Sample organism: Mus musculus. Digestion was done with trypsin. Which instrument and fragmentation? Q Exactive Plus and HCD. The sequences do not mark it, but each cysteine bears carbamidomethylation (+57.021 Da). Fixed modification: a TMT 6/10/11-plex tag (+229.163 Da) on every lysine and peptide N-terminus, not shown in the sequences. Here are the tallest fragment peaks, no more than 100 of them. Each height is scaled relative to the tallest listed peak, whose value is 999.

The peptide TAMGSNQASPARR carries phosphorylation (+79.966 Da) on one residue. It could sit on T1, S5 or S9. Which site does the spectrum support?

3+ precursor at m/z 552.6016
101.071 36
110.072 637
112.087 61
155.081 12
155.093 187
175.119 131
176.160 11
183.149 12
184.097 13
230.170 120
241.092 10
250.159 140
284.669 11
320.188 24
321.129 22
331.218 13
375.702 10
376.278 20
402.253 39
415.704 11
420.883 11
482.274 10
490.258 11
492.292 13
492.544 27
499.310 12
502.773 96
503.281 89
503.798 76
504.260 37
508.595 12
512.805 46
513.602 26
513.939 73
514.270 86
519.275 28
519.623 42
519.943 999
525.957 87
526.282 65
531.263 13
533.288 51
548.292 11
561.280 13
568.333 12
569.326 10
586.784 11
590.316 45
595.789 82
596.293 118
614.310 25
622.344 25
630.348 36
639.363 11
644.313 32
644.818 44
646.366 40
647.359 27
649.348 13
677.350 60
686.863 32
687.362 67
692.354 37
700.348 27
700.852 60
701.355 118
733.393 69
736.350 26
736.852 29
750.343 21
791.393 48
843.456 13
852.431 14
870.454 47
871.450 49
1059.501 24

It is on S9, making the peptide TAMGSNQAS[+79.9663]PARR. With the modification on S9 there is a fit to b5 at 677.350 and b6 at 791.393; with it on S5 there is not. Evidence: b4 at 590.316, b5 at 677.350 and b6 at 791.393. Fits S9. Does not fit T1.

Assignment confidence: secure, 99%
Identified fragments: 101.071 [Q immonium], 112.087 [R-NH3 immonium], 175.119 [y1], 230.170 [tag ion], 250.159 [y4²⁺], 284.669 [y5-H3PO4²⁺], 320.188 [y6-H3PO4²⁺], 331.218 [b1], 402.253 [b2], 499.310 [y4], 519.943 [precursor-H3PO4³⁺], 568.333 [y5-H3PO4], 590.316 [b4], 614.310 [y12-H3PO4²⁺], 639.363 [y6-H3PO4], 677.350 [b5], 692.354 [b12-H3PO4²⁺], 791.393 [b6], 1059.501 [b9-H3PO4]